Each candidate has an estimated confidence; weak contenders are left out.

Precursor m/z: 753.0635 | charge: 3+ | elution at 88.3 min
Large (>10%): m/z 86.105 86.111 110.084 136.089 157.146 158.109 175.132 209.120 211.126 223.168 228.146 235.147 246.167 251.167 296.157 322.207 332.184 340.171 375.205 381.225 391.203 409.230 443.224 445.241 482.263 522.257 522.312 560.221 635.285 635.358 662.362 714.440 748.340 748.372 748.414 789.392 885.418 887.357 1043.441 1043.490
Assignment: SLEDFLGQEHLIGKDAPLFK
Certainty: 30%
Next best: SLEDFIGQEHLIGKDAPLFK (confidence 30%)
I/L variants: identical fragment masses.
Measured neutral mass: 2256.169 Da
Fragment annotation, taking the likeliest candidate: 748.414 y13++, 635.285 b11++

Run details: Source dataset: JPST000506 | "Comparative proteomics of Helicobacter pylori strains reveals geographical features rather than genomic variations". Bacterial cell lysates digested with trypsin, with phosphopeptide analysis; LC-MS/MS on Q Exactive and TripleTOF 5600 instruments. Experimental condition: organism: Helicobacter pylori. Protein digestion was performed with trypsin.